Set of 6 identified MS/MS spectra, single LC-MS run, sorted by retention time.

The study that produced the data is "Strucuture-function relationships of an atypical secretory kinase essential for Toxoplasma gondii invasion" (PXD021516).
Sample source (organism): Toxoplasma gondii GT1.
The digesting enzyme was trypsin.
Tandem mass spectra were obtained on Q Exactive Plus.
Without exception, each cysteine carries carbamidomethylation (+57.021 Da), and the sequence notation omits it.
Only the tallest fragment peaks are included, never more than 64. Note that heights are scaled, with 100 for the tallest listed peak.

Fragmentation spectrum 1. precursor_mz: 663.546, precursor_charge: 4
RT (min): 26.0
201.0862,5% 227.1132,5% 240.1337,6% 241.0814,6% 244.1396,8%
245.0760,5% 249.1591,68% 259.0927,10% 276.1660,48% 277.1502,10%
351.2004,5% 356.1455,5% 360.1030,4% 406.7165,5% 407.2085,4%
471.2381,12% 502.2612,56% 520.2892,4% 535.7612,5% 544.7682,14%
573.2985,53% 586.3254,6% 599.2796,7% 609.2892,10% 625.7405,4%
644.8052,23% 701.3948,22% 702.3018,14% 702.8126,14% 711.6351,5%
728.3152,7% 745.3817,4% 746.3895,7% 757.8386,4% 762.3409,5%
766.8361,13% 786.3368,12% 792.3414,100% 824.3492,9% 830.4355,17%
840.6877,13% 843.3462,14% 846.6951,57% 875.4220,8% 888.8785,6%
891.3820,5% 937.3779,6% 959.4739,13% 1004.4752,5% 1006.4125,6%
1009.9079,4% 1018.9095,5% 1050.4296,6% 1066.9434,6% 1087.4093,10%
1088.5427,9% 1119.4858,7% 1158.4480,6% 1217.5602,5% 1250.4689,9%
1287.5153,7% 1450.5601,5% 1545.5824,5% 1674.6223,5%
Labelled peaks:
276.1660 → y2 +TR
502.2612 → y4 +PE
573.2985 → y5 +A
701.3948 → y6 +K
351.2004 → y6^2
830.4355 → y7 +E
959.4739 → y8 +E
544.7682 → y9^2 +E
1217.5602 → y10 +E
609.2892 → y10^2
644.8052 → y11^2 +A
766.8361 → y13^2 +ED
824.3492 → y14^2 +D
888.8785 → y15^2 +E
792.3414 → y20^3
846.6951 → y21^3 +Y
277.1502 → b2 +LY
520.2892 → b4 +SR
746.3895 → b6 +PE
875.4220 → b7 +E
1004.4752 → b8 +E
1119.4858 → b9 +D
406.7165 → y7-H2O^2
407.2085 → y7-NH3^2
471.2381 → y8-H2O^2
535.7612 → y9-H2O^2
757.8386 → y13-H2O^2
1066.9434 → b18-NH3^2
249.1591 → a2
201.0862 → AE internal
241.0814 → EE-H2O internal
244.1396 → SR internal
245.0760 → ED internal
259.0927 → EE internal
356.1455 → PEE internal
360.1030 → DED internal
Assignment: LYSRPEEEDEDAEEEEKAPETR (confidence 0.99)
PTMs: none
Molecular formula: C109H167N29O48
Bonds covered: 16 of 21
Protein match: Putative eukaryotic translation initiation factor 3 subunit 7 (TGGT1_317720, S7UGQ9)

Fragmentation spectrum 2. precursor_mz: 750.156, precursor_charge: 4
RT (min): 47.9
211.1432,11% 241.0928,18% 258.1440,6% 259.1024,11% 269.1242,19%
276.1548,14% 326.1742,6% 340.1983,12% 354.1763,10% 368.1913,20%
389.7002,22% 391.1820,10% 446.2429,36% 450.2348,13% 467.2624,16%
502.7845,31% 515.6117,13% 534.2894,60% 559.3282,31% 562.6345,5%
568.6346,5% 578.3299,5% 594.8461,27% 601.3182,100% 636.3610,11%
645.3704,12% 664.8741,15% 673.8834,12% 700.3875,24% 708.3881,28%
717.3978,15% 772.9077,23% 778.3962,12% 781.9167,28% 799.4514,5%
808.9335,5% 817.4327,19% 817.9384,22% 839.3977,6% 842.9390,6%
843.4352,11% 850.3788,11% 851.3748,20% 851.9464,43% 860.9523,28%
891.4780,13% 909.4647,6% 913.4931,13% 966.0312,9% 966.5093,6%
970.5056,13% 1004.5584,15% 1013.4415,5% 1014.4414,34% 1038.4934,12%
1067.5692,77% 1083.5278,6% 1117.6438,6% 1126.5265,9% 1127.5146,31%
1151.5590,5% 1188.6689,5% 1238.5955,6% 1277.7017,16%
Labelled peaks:
276.1548 → y2 +EK
391.1820 → y3 +D
601.3182 → y5 +PI
700.3875 → y6 +V
799.4514 → y7 +V
913.4931 → y8 +N
970.5056 → y9 +G
1067.5692 → y10 +P
534.2894 → y10^2
1277.7017 → y12 +PL
778.3962 → b7
389.7002 → b7^2
891.4780 → b8 +I
446.2429 → b8^2
1004.5584 → b9 +I
502.7845 → b9^2
1117.6438 → b10 +L
559.3282 → b10^2
1188.6689 → b11 +A
594.8461 → b11^2
645.3704 → b12^2 +T
673.8834 → b13^2 +G
717.3978 → b14^2 +S
781.9167 → b15^2 +E
817.4327 → b16^2 +A
860.9523 → b17^2 +S
909.4647 → b18^2 +P
966.0312 → b19^2 +L
258.1440 → y2-H2O
636.3610 → b12-H2O^2
664.8741 → b13-H2O^2
708.3881 → b14-H2O^2
772.9077 → b15-H2O^2
808.9335 → b16-NH3^2
851.9464 → b17-H2O^2
211.1432 → PL internal
269.1242 → PGN internal
368.1913 → PGNV internal
467.2624 → PGNVV internal
578.3299 → PLPGNV internal
817.9384 → b16^2+i
Assignment: QRLDAGHIILATGSEASPLPGNVVPIDEK (confidence 0.99)
PTMs: none
Molecular formula: C131H217N37O43
Bonds covered: 20 of 28
Protein match: Dihydrolipoyl dehydrogenase (TGGT1_206470, A0A125YH62)

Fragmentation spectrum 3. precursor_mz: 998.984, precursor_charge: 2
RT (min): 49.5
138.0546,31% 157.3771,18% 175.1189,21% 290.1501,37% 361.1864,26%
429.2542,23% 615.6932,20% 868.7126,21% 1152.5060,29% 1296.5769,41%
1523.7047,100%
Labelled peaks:
175.1189 → y1 +R
1152.5060 → y10
1296.5769 → y12 +GS
1523.7047 → y15 +GGL
290.1501 → b3 +AAF
361.1864 → b4 +A
Assignment: AAFALGGLGSGFAEDEETVR (confidence 0.90)
PTMs: none
Molecular formula: C87H133N23O31
Bonds covered: 6 of 19
Protein match: Carbamoylphosphate synthetase (TGGT1_215260, S7UPU1)

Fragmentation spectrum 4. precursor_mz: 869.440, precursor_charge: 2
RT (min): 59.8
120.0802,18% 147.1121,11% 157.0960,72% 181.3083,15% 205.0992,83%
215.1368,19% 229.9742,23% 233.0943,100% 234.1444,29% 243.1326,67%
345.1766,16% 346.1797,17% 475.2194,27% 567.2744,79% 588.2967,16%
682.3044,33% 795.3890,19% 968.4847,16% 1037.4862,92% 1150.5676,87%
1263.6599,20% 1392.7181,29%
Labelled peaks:
147.1121 → y1 +K
234.1444 → y2 +S
567.2744 → y5 +GFE
682.3044 → y6 +D
795.3890 → y7 +L
1037.4862 → y9 +NQ
1150.5676 → y10 +L
1263.6599 → y11 +L
233.0943 → b2 +TM
346.1797 → b3 +L
475.2194 → b4 +E
588.2967 → b5 +L
345.1766 → y3-H2O
205.0992 → a2
215.1368 → LE-CO internal
243.1326 → LE internal
120.0802 → imm F
Assignment: TMLELLNQLDGFESK (confidence 0.99)
PTMs: none
Molecular formula: C76H124N18O26S
Bonds covered: 10 of 14
Protein match: 26S proteasome regulatory subunit 4 homolog (TGGT1_267080, A0A125YSZ9)

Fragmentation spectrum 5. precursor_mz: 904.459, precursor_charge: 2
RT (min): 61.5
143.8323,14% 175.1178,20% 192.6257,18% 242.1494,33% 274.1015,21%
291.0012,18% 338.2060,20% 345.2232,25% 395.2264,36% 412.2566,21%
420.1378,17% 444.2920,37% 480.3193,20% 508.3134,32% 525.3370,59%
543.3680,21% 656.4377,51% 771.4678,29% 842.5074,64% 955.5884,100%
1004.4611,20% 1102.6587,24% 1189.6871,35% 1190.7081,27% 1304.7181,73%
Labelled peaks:
175.1178 → y1 +R
345.2232 → y3 +GL
444.2920 → y4 +V
656.4377 → y6 +LV
771.4678 → y7 +D
842.5074 → y8 +A
955.5884 → y9 +I
1102.6587 → y10 +F
1189.6871 → y11 +S
1304.7181 → y12 +D
274.1015 → b3 +SGE
Assignment: SGETEDSFIADLVVGLR (confidence 0.99)
PTMs: none
Molecular formula: C78H126N20O29
Bonds covered: 11 of 16

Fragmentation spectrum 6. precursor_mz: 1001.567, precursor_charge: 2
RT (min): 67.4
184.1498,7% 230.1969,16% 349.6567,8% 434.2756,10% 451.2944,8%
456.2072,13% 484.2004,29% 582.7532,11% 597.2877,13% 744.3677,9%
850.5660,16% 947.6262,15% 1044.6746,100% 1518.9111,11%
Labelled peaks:
850.5660 → y8
947.6262 → y9 +P
1044.6746 → y10 +P
1518.9111 → y14
484.2004 → b5
597.2877 → b6 +L
744.3677 → b7 +F
456.2072 → a5
Assignment: DPDGVLFDVPPPPILAVLK (confidence 0.90)
PTMs: none
Molecular formula: C96H152N20O26
Bonds covered: 6 of 18
Protein match: RNA recognition motif-containing protein (TGGT1_294710, A0A125YVJ2)